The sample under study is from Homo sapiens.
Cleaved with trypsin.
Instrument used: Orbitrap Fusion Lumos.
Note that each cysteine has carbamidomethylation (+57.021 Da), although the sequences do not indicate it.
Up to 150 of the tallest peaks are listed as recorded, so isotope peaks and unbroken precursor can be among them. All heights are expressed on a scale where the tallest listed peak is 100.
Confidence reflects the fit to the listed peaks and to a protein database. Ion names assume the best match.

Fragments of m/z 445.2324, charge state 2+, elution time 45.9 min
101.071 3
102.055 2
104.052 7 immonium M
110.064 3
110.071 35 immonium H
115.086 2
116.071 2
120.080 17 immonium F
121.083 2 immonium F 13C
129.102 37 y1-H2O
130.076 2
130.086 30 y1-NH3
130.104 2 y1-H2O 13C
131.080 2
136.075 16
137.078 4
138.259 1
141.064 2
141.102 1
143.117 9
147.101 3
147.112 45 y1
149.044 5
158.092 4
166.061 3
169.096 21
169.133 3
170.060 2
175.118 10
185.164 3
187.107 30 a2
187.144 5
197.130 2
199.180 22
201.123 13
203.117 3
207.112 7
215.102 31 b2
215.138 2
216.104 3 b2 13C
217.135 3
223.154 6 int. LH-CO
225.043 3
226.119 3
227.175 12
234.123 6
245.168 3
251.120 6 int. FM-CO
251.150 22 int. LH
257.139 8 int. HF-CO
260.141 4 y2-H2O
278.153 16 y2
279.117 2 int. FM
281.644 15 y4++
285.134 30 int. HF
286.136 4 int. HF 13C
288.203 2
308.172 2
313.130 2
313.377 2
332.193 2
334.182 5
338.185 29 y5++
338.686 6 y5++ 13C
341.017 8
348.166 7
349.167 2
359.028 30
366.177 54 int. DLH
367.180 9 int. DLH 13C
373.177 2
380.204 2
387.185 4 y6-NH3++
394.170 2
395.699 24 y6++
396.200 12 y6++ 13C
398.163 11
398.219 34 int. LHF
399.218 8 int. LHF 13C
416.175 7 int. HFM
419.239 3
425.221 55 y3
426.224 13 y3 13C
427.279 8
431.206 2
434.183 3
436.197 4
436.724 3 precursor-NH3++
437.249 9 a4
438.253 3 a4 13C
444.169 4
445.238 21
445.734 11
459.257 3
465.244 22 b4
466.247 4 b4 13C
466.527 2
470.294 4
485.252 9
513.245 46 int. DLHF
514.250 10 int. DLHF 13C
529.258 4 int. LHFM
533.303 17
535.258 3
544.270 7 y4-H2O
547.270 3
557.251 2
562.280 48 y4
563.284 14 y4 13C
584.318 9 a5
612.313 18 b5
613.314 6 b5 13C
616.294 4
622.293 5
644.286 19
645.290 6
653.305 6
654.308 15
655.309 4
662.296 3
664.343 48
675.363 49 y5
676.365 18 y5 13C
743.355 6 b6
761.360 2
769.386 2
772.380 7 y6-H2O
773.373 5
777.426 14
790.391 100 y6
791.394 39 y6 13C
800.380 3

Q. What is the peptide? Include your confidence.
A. VDLHFMK (high, 99%)

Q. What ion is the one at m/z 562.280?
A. m/z 562.280 corresponds to y4, i.e. the last 4 residues (HFMK), charge 1+.